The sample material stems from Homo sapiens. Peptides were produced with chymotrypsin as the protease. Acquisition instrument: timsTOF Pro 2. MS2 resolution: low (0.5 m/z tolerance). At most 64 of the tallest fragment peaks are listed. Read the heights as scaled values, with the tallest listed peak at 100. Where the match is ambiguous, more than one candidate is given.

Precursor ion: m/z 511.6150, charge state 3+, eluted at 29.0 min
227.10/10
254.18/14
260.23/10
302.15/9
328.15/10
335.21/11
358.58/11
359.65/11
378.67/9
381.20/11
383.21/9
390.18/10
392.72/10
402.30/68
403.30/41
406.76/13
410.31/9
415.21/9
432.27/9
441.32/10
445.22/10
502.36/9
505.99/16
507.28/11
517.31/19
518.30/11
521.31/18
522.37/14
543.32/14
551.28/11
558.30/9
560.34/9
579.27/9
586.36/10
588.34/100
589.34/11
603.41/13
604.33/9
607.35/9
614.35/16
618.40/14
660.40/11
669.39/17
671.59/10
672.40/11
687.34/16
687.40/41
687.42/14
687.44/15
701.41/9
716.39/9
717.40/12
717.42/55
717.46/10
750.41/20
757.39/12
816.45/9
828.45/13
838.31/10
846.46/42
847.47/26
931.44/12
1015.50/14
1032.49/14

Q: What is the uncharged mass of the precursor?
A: That works out to 1531.823 Da: (m/z − 1.00728) × 3.

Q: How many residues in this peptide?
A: The peptide is 15 residues long.

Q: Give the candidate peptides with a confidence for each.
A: KSLGMAVEDTVAAKL
Conf.: 99%

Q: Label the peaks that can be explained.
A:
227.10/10 [unknown]
254.18/14 [unknown]
260.23/10 [y2]
302.15/9 [unknown]
328.15/10 [unknown]
335.21/11 [unknown]
358.58/11 [unknown]
359.65/11 [unknown]
378.67/9 [unknown]
381.20/11 [unknown]
383.21/9 [unknown]
390.18/10 [unknown]
392.72/10 [unknown]
402.30/68 [y4]
403.30/41 [unknown]
406.76/13 [unknown]
410.31/9 [unknown]
415.21/9 [unknown]
432.27/9 [unknown]
441.32/10 [unknown]
445.22/10 [unknown]
502.36/9 [unknown]
505.99/16 [unknown]
507.28/11 [unknown]
517.31/19 [b5]
518.30/11 [unknown]
521.31/18 [unknown]
522.37/14 [unknown]
543.32/14 [unknown]
551.28/11 [unknown]
558.30/9 [unknown]
560.34/9 [a6]
579.27/9 [unknown]
586.36/10 [unknown]
588.34/100 [b6]
589.34/11 [b6 M+1]
603.41/13 [unknown]
604.33/9 [unknown]
607.35/9 [unknown]
614.35/16 [unknown]
618.40/14 [unknown]
660.40/11 [unknown]
669.39/17 [b7-H2O]
671.59/10 [unknown]
672.40/11 [unknown]
687.34/16 [unknown]
687.40/41 [b7]
687.42/14 [unknown]
687.44/15 [unknown]
701.41/9 [b14++]
716.39/9 [unknown]
717.40/12 [unknown]
717.42/55 [y7]
717.46/10 [unknown]
750.41/20 [unknown]
757.39/12 [unknown]
816.45/9 [b8]
828.45/13 [unknown]
838.31/10 [unknown]
846.46/42 [y8]
847.47/26 [y8 M+1]
931.44/12 [b9]
1015.50/14 [unknown]
1032.49/14 [b10]

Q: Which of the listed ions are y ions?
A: y2, y4, y7 and y8.

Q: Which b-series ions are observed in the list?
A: b5, b6, b7, b8, b9, b10 and b14.

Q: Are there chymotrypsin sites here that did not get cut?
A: The chain stayed uncut after L3, which makes 1.